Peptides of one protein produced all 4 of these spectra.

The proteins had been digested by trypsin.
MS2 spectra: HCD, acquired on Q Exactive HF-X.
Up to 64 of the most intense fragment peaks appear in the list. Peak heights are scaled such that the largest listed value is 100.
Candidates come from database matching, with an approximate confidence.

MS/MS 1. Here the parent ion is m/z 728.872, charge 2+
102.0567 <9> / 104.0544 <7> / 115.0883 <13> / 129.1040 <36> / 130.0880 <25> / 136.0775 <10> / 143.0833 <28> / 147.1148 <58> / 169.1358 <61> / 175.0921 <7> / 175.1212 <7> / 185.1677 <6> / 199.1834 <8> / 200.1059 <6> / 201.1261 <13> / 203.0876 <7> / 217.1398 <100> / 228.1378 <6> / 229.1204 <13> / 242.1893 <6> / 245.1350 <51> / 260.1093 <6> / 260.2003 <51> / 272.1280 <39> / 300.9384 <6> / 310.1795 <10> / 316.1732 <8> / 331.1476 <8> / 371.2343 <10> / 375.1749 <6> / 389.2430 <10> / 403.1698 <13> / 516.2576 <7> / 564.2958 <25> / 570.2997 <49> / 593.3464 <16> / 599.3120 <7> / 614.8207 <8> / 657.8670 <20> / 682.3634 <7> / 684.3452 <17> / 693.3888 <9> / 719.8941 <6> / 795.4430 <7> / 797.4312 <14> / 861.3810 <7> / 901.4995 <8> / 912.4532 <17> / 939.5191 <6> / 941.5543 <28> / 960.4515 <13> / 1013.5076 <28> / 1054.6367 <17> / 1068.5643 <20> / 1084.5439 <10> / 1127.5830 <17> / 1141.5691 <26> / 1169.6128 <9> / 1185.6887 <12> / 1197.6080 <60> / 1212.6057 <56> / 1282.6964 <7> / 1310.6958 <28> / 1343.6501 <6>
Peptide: IMAGATDLNPYYK (very high, 99%)
Fragment annotation:
| m/z | ion |
|---|---|
| 104.0544 | imm(M) |
| 129.1040 | y1-H2O |
| 130.0880 | y1-NH3 |
| 136.0775 | imm(Y) |
| 147.1148 | y1 |
| 175.0921 | internal-MA-CO |
| 200.1059 | internal-AGA |
| 201.1261 | internal-DL-CO |
| 203.0876 | internal-MA |
| 217.1398 | a2 |
| 228.1378 | internal-LN |
| 229.1204 | internal-DL |
| 245.1350 | b2 |
| 260.1093 | internal-MAG |
| 310.1795 | y2 |
| 316.1732 | b3 |
| 331.1476 | internal-MAGA |
| 570.2997 | y4 |
| 684.3452 | y5 |
| 797.4312 | y6 |
| 912.4532 | y7 |
| 1013.5076 | y8 |
| 1084.5439 | y9 |
| 1141.5691 | y10 |
| 1212.6057 | y11 |
| 1343.6501 | y12 |
Apparently also in the isolation window: AAEMLGRPLEELK (2+, m/z 728.91): b2 143.0833, y2 260.2003, b3 272.1280, y3 389.2430, b4 403.1698, b5 516.2576, b9 939.5191, y8 941.5543, y9 1054.6367, b10 1068.5643, y10 1185.6887, b11 1197.6080, b12 1310.6958

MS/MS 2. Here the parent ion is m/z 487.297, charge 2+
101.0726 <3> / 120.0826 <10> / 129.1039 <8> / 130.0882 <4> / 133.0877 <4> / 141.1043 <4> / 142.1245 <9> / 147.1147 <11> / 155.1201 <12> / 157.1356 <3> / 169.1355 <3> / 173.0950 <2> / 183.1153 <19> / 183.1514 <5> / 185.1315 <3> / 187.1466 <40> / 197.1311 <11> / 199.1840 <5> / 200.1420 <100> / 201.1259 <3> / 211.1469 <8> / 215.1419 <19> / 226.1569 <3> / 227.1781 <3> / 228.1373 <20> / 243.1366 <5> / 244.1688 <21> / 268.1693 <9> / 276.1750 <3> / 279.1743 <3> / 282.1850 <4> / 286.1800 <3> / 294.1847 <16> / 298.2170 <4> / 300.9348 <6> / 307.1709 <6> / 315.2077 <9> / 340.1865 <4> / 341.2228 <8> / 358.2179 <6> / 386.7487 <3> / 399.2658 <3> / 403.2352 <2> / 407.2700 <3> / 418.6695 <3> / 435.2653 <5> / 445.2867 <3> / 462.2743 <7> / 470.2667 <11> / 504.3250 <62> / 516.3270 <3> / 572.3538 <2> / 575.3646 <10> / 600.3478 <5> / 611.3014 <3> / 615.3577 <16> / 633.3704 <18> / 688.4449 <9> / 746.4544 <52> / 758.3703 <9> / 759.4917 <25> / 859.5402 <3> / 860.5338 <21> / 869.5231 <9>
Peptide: NLLEPLFK (very high, 99%)
Fragment annotation:
| m/z | ion |
|---|---|
| 120.0826 | imm(F) |
| 129.1039 | y1-H2O |
| 130.0882 | y1-NH3 |
| 147.1147 | y1 |
| 183.1514 | internal-PL-CO |
| 199.1840 | internal-LL-CO |
| 200.1420 | a2 |
| 211.1469 | internal-PL |
| 215.1419 | internal-LE-CO |
| 227.1781 | internal-LL |
| 228.1373 | b2 |
| 243.1366 | internal-LE |
| 276.1750 | y2-H2O |
| 294.1847 | y2 |
| 341.2228 | b3 |
| 358.2179 | internal-PLF |
| 407.2700 | y3 |
| 470.2667 | b4 |
| 504.3250 | y4 |
| 615.3577 | y5-H2O |
| 633.3704 | y5 |
| 746.4544 | y6 |
| 859.5402 | y7 |

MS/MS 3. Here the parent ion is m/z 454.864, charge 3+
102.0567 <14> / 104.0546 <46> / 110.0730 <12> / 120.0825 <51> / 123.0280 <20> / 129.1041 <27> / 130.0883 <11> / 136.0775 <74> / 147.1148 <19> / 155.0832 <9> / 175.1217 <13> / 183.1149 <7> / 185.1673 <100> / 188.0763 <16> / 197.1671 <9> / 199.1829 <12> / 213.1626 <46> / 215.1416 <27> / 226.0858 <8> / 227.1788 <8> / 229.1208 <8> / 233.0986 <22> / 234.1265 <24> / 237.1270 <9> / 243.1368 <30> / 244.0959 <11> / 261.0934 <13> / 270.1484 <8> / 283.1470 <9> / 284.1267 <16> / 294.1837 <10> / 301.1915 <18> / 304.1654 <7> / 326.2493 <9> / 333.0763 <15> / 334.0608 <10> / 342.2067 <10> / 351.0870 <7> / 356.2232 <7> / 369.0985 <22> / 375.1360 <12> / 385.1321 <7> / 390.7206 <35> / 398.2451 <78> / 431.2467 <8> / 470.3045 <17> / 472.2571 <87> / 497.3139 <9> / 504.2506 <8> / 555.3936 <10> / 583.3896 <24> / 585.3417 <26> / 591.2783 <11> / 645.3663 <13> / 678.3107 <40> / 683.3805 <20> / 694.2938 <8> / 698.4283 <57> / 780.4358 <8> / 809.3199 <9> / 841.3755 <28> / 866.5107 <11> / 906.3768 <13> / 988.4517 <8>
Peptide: MENFYSC[+57.0215]HFK (very high, 99%)
Fragment annotation:
| m/z | ion |
|---|---|
| 102.0567 | imm(E) |
| 104.0546 | imm(M) |
| 110.0730 | imm(H) |
| 120.0825 | imm(F) |
| 129.1041 | y1-H2O |
| 130.0883 | y1-NH3 |
| 136.0775 | imm(Y) |
| 147.1148 | y1 |
| 233.0986 | a2 |
| 261.0934 | b2 |
| 294.1837 | y2 |
| 375.1360 | b3 |
| 385.1321 | internal-SC[+57.0215]H |
| 431.2467 | y3 |
| 591.2783 | y4 |
| 678.3107 | y5 |
| 841.3755 | y6 |
| 988.4517 | y7 |
Apparently also in the isolation window: VIILPNNK (2+, m/z 455.80): b2 213.1626, b3 326.2493, y4 472.2571, y5 585.3417, y6 698.4283

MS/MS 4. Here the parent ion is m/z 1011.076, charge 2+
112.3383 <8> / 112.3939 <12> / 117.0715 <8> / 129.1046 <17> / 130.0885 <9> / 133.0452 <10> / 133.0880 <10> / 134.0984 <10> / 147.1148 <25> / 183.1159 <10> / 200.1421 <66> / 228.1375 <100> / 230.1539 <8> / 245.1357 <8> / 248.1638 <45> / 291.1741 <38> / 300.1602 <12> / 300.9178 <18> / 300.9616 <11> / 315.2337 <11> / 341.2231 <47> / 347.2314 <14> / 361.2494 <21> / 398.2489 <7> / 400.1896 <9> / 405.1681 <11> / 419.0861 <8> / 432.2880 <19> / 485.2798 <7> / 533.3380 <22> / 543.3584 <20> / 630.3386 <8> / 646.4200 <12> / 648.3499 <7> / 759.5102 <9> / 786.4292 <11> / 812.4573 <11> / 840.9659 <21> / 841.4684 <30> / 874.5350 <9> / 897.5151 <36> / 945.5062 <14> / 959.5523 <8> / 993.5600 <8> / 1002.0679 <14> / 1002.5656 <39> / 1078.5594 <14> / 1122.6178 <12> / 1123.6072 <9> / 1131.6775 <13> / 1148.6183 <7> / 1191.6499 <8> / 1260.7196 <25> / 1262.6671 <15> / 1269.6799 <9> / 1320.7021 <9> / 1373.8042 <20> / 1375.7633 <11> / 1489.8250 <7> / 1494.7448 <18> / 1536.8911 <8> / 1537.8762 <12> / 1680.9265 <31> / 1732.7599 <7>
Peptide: NLIGSYIEKEDILTALTK (very high, 99%)
Fragment annotation:
| m/z | ion |
|---|---|
| 129.1046 | y1-H2O |
| 130.0885 | y1-NH3 |
| 147.1148 | y1 |
| 200.1421 | a2 |
| 228.1375 | b2 |
| 230.1539 | y2-H2O |
| 248.1638 | y2 |
| 341.2231 | b3 |
| 361.2494 | y3 |
| 398.2489 | b4 |
| 432.2880 | y4 |
| 485.2798 | b5 |
| 533.3380 | y5 |
| 630.3386 | b6-H2O |
| 646.4200 | y6 |
| 648.3499 | b6 |
| 759.5102 | y7 |
| 786.4292 | b14-H2O^2 |
| 812.4573 | y14^2 |
| 840.9659 | y15^2 |
| 841.4684 | y15^2 M+1 |
| 874.5350 | y8 |
| 897.5151 | y16^2 |
| 1002.0679 | precursor-H2O^2 |
| 1002.5656 | precursor-NH3^2 |
| 1131.6775 | y10 |
| 1260.7196 | y11 |
| 1373.8042 | y12 |
| 1680.9265 | y15 |

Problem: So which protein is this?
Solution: Helicase-exonuclease AddAB subunit AddB (addB, A0AAW9K0A0, Carnobacterium maltaromaticum).

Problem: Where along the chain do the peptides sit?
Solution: NLIGSYIEKEDILTALTK (181-198), NLLEPLFK (512-519), MENFYSCHFK (833-842), IMAGATDLNPYYK (1144-1156).

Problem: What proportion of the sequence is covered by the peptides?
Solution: 49/1206 residues (4%).